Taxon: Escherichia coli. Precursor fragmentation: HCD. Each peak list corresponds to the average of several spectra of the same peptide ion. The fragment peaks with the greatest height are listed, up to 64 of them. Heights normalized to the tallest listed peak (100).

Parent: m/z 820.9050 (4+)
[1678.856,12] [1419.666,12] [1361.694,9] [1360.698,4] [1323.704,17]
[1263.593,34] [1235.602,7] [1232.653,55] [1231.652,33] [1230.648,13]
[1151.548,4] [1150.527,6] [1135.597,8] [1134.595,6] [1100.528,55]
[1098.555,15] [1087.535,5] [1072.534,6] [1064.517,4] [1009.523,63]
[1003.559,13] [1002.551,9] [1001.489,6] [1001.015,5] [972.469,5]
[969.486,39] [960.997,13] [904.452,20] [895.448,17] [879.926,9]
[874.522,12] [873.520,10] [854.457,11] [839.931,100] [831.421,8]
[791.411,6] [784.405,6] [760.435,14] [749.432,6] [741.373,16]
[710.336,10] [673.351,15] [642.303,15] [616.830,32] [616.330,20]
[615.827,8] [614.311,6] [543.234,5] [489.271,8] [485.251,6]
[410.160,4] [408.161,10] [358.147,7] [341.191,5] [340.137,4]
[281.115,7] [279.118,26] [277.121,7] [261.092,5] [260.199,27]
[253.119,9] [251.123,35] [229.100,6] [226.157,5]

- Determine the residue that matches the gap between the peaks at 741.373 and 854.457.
  Taking the difference yields 113.084, in agreement with leucine or isoleucine (L/I), residue mass 113.084.

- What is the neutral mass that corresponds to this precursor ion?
  A neutral mass of 3279.591 Da follows from (m/z − 1.00728) × 4.

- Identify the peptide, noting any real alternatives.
  GQYGHVVIDMYPLEPGSNPKGYEFINDIK
Confidence in the match: very high, 99%

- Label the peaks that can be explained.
  226.157 (int. PK) | 260.199 (y2) | 277.121 (int. EF) | 485.251 (b9^2+) | 489.271 (y4) | 543.234 (b5) | 614.311 (a6) | 642.303 (b6) | 673.351 (y18^3+) | 741.373 (b7) | 791.411 (y14^2+) | 831.421 (y15-NH3^2+) | 839.931 (y15^2+) | 854.457 (b8) | 895.448 (y16-H2O^2+) | 904.452 (y16^2+) | 960.997 (y17^2+) | 969.486 (b9) | 1001.015 (y18-NH3^2+) | 1009.523 (y18^2+) | 1072.534 (a10) | 1098.555 (y9) | 1100.528 (b10) | 1235.602 (a11) | 1263.593 (b11) | 1323.704 (y11) | 1360.698 (y24-H2O^2+) | 1678.856 (y15)

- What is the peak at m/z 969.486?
  m/z 969.486, ion b9, the first 9 residues (GQYGHVVID), charge 1+.

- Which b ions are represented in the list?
  b5, b6, b7, b8, b9, b10 and b11.

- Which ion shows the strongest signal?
  m/z: 839.931 | Ion: y15^2+ | Description: the last 15 residues (PGSNPKGYEFINDIK), charge 2+

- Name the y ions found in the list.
  y2, y4, y9, y11, y14, y15, y16, y17 and y18.